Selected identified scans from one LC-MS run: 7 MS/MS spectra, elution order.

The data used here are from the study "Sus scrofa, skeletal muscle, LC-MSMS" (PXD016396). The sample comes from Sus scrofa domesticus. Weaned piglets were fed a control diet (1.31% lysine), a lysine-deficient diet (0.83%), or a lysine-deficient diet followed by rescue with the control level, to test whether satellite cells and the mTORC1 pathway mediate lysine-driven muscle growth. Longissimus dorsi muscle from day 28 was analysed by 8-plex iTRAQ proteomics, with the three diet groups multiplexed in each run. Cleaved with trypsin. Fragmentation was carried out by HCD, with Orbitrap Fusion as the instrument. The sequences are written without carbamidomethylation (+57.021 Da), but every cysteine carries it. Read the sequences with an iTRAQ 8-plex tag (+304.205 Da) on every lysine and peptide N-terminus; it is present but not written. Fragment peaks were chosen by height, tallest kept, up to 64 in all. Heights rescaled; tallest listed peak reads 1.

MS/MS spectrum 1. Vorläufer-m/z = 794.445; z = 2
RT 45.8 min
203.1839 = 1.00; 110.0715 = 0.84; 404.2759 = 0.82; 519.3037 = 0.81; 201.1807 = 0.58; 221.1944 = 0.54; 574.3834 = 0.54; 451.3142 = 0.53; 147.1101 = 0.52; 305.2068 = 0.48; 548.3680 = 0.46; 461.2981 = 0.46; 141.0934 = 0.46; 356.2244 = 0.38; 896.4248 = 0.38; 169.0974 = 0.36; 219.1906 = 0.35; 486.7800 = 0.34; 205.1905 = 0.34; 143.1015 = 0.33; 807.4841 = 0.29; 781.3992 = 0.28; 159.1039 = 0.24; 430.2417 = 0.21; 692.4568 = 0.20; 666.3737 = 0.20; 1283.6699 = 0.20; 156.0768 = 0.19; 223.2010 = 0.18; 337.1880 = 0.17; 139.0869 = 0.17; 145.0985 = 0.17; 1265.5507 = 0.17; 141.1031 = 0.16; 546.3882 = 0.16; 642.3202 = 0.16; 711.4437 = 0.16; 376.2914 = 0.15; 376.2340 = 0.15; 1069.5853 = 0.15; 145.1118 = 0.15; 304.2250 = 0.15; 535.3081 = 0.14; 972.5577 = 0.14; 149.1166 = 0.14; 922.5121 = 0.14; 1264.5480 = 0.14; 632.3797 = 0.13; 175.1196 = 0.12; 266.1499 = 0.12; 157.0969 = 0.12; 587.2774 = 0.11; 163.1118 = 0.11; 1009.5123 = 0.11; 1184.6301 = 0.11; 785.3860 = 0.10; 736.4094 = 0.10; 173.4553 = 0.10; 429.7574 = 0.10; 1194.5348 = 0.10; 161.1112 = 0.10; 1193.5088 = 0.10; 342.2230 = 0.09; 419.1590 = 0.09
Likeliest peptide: VDFDDIQK [99%]
Modified residues: only the fixed ones
Matched intensity: 24%
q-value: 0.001
Measured neutral mass: 1586.875 Da
Peak labels: {"b(1)": 404.2759, "b(2)": 519.3037, "y(1)": 451.3142, "b(5)": 896.4248, "y(4)": 807.4841, "b(4)": 781.3992, "y(3)": 692.4568, "b(3)": 666.3737, "a(1)": 376.2914, "y(6)": 1069.5853, "y(5)": 922.5121, "b(6)": 1009.5123}

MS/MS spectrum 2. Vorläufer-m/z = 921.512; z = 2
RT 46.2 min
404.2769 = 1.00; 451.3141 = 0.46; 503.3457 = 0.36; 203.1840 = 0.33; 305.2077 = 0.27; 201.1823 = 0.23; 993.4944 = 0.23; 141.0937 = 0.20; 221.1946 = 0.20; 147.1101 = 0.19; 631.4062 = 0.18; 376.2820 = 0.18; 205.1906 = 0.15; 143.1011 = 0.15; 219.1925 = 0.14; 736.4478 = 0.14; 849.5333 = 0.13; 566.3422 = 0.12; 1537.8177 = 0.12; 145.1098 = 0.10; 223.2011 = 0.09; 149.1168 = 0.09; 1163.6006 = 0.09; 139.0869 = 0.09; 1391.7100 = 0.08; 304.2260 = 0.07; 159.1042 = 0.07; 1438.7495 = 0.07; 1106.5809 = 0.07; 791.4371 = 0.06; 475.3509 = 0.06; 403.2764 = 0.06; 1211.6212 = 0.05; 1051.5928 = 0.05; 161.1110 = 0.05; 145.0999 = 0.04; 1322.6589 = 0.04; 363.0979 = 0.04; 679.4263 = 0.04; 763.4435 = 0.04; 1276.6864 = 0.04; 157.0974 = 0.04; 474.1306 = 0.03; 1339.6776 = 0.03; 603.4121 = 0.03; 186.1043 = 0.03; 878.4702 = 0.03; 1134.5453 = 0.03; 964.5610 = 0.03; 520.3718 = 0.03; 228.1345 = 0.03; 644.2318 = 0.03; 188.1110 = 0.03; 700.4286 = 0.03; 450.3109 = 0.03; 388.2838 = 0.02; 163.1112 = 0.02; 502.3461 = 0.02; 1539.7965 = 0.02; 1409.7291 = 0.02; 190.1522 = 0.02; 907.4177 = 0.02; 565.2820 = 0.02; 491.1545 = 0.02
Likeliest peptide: VVQCSDLGLDK [99%]
Modified residues: only the fixed ones
Matched intensity: 55%
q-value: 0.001
Measured neutral mass: 1841.009 Da
Peak labels: {"b(1)": 404.2769, "y(1)": 451.3141, "b(2)": 503.3457, "b(6)": 993.4944, "b(3)": 631.4062, "a(1)": 376.2820, "y(4)": 736.4478, "y(5)": 849.5333, "y(2)": 566.3422, "b(8)": 1163.6006, "b(10)": 1391.7100, "y(10)": 1438.7495, "b(7)": 1106.5809, "b(4)": 791.4371, "a(2)": 475.3509, "y(8)": 1211.6212, "y(7)": 1051.5928, "y(9)-NH3": 1322.6589, "internal CSD": 363.0979, "y(3)": 679.4263, "a(4)": 763.4435, "b(9)": 1276.6864, "y(9)": 1339.6776, "a(3)": 603.4121, "b(5)": 878.4702, "y(6)": 964.5610, "internal VQ": 228.1345, "internal QCSD": 491.1545}

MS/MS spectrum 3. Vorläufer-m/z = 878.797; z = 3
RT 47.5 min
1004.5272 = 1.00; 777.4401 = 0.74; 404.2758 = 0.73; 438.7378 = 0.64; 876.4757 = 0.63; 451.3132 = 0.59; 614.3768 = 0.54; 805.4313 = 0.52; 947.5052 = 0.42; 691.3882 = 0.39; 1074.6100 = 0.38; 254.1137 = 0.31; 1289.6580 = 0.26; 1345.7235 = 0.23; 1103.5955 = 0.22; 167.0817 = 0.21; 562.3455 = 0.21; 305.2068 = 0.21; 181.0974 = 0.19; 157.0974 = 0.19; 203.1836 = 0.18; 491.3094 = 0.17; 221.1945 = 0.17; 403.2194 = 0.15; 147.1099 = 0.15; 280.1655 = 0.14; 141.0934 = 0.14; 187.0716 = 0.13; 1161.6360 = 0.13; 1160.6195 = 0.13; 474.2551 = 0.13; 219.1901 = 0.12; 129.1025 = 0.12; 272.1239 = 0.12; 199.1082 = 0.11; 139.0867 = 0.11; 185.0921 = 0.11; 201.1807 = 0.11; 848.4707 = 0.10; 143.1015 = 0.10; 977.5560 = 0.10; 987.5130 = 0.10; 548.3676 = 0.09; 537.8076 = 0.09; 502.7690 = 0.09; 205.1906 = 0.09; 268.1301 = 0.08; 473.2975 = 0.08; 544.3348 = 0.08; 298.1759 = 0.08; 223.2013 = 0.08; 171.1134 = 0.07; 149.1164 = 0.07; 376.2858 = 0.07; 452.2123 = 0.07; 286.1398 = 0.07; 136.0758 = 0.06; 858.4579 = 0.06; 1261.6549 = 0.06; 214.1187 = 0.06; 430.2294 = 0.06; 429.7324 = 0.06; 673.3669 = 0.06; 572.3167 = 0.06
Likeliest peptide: VSAENAAGVGEPSSPTVYYK [99%]
Modified residues: only the fixed ones
Matched intensity: 78%
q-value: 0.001
Measured neutral mass: 2633.369 Da
Peak labels: {"b(8)": 1004.5272, "y(3)": 777.4401, "b(1)": 404.2758, "b(6)": 876.4757, "y(1)": 451.3132, "y(2)": 614.3768, "b(5)": 805.4313, "b(7)": 947.5052, "b(4)": 691.3882, "y(6)": 1074.6100, "internal PSS-H2O": 254.1137, "b(11)": 1289.6580, "y(9)": 1345.7235, "b(9)": 1103.5955, "internal PS-H2O": 167.0817, "b(3)": 562.3455, "internal PT-H2O": 181.0974, "internal GV": 157.0974, "b(2)": 491.3094, "internal PTV-H2O": 280.1655, "internal GE": 187.0716, "y(7)": 1161.6360, "b(10)": 1160.6195, "internal GV-CO": 129.1025, "internal PSS": 272.1239, "internal PT": 199.1082, "internal PS": 185.0921, "a(6)": 848.4707, "y(5)": 977.5560, "y(6)^2": 537.8076, "internal VGE-H2O": 268.1301, "b(2)-H2O": 473.2975, "b(3)-H2O": 544.3348, "internal PTV": 298.1759, "internal PT-CO": 171.1134, "a(1)": 376.2858, "internal VGE": 286.1398, "imm Y": 136.0758, "b(6)-H2O": 858.4579, "a(11)": 1261.6549, "internal GVG": 214.1187, "y(9)^2": 673.3669, "y(7)-H2O^2": 572.3167}

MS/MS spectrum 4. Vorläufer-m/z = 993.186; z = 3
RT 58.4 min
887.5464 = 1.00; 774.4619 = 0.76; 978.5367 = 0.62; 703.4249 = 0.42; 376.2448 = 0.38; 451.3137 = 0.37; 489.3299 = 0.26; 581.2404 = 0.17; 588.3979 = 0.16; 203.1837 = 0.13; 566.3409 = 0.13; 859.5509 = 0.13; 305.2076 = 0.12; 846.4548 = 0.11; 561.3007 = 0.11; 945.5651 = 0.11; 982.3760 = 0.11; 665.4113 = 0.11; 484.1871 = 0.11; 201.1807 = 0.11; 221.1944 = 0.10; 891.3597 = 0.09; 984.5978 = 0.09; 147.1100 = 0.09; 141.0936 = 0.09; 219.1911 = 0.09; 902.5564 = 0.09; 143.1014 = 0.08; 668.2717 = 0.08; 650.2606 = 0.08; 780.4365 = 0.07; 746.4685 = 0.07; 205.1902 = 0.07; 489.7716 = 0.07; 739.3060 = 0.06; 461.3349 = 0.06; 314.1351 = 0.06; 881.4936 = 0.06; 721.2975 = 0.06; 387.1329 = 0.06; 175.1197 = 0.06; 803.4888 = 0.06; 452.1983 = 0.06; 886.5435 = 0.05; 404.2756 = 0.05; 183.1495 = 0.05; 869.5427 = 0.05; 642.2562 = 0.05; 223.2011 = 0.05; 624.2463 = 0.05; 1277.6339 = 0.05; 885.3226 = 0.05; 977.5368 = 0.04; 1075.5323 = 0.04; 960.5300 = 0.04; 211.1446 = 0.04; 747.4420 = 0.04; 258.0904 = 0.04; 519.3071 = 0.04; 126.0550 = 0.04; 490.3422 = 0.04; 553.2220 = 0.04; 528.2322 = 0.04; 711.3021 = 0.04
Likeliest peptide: AIVDALPPPCESACTIPTDVDK [99%]
Modified residues: only the fixed ones
Matched intensity: 65%
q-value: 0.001
Measured neutral mass: 2976.536 Da
Peak labels: {"b(6)": 887.5464, "b(5)": 774.4619, "y(6)": 978.5367, "b(4)": 703.4249, "b(1)": 376.2448, "y(1)": 451.3137, "b(2)": 489.3299, "b(3)": 588.3979, "y(2)": 566.3409, "a(6)": 859.5509, "y(3)": 665.4113, "internal PPCE": 484.1871, "b(7)": 984.5978, "internal PPPCES": 668.2717, "y(4)": 780.4365, "a(5)": 746.4685, "y(6)^2": 489.7716, "a(2)": 461.3349, "internal PTD": 314.1351, "internal PCE": 387.1329, "internal LP-CO": 183.1495, "b(6)-H2O": 869.5427, "internal PPCESA": 642.2562, "y(6)-H2O": 960.5300, "internal LP": 211.1446, "internal PC": 258.0904}

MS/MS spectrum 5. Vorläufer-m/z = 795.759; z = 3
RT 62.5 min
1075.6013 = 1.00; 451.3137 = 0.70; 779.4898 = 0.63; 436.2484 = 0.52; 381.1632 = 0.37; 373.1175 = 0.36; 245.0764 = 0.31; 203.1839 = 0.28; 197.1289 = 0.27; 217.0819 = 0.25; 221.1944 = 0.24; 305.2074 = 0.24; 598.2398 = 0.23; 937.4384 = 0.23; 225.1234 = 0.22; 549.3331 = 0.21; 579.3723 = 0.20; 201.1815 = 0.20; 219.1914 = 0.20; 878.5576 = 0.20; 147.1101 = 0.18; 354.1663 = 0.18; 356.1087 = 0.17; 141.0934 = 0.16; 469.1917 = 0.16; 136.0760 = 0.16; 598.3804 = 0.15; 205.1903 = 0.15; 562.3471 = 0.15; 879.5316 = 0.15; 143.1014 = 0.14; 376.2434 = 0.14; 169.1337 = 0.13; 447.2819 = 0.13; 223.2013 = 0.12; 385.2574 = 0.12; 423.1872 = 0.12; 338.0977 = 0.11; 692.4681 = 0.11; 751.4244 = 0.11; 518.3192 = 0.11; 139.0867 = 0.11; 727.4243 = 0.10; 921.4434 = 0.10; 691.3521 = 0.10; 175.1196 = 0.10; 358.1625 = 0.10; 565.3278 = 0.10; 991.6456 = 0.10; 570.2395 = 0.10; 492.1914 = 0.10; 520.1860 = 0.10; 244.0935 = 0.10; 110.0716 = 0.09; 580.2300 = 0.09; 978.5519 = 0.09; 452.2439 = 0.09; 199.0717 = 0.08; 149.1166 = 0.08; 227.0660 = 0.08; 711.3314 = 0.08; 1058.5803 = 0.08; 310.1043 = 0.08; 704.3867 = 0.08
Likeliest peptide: M(ox)IPCDFLIPVQTQHPIR [98%]
Modified residues: oxidation on M1
Matched intensity: 17%
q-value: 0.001
Measured neutral mass: 2384.255 Da
Peak labels: {"y(9)": 1075.6013, "b(5)": 937.4384, "y(3)": 385.2574, "y(6)": 751.4244, "y(1)": 175.1196, "b(2)": 565.3278, "imm H": 110.0716, "y(8)": 978.5519, "b(1)": 452.2439, "y(9)-NH3": 1058.5803}

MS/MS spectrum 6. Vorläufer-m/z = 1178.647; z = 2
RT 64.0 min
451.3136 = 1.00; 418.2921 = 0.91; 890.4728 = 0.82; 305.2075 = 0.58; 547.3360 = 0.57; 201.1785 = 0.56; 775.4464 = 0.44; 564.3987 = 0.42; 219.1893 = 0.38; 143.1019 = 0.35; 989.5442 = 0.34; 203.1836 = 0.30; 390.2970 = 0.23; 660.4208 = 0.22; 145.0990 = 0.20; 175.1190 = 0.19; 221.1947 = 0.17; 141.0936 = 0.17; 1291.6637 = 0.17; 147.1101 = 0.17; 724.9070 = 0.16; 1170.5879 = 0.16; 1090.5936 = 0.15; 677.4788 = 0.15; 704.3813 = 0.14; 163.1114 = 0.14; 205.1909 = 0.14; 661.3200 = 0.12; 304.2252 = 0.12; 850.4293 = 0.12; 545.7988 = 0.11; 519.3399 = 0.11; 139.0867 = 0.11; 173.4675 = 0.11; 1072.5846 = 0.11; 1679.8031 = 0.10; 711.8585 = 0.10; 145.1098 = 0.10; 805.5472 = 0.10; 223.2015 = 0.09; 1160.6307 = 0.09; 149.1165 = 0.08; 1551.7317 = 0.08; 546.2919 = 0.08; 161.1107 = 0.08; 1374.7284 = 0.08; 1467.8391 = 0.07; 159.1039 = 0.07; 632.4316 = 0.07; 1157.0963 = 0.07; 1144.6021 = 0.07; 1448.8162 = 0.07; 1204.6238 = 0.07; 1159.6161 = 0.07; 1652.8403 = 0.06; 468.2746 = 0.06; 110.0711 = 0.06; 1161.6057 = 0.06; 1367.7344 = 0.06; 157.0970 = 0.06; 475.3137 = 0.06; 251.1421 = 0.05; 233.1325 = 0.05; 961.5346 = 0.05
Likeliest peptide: LELDDVTSNMEQIIK [99%]
Modified residues: only the fixed ones
Matched intensity: 52%
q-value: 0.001
Measured neutral mass: 2355.279 Da
Peak labels: {"y(1)": 451.3136, "b(1)": 418.2921, "b(5)": 890.4728, "b(2)": 547.3360, "b(4)": 775.4464, "y(2)": 564.3987, "b(6)": 989.5442, "a(1)": 390.2970, "b(3)": 660.4208, "b(9)": 1291.6637, "y(10)-H2O^2": 724.9070, "b(7)": 1090.5936, "y(3)": 677.4788, "a(2)": 519.3399, "b(7)-H2O": 1072.5846, "b(12)": 1679.8031, "y(4)": 805.5472, "b(11)": 1551.7317, "a(3)": 632.4316, "y(10)-H2O": 1448.8162, "b(8)-H2O": 1159.6161, "y(9)": 1367.7344}

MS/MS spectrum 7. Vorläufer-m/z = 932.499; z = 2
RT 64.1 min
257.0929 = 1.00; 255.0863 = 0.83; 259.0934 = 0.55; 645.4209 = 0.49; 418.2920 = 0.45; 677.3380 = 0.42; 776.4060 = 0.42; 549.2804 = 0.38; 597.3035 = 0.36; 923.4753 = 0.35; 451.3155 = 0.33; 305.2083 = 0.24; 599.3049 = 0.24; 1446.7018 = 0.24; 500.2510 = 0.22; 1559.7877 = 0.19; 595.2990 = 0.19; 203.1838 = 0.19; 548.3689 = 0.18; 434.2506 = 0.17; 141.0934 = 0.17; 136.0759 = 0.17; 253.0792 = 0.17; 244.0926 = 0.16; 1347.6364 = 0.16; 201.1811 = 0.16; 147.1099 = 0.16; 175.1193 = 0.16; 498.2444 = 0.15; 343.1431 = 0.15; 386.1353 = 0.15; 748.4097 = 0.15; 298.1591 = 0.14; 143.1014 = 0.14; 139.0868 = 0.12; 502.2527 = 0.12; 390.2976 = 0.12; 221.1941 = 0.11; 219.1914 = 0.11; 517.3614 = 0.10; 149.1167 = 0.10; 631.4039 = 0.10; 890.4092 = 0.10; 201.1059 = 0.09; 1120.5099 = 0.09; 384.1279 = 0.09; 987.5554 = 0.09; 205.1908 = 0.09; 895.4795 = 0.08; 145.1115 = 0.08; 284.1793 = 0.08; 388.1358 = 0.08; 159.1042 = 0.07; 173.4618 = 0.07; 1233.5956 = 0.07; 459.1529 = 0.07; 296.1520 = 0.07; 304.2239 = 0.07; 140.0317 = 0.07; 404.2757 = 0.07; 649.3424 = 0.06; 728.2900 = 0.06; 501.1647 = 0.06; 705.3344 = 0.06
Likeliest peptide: IVNLTENAGYYFR [99%]
Modified residues: only the fixed ones
Matched intensity: 18%
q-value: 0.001
Measured neutral mass: 1862.983 Da
Peak labels: {"b(1)": 418.2920, "p-H2O^2": 923.4753, "y(12)": 1446.7018, "imm Y": 136.0759, "y(11)": 1347.6364, "y(1)": 175.1193, "a(1)": 390.2976, "b(2)": 517.3614, "b(3)": 631.4039, "y(7)": 890.4092, "y(9)": 1120.5099, "y(10)": 1233.5956, "y(5)": 705.3344}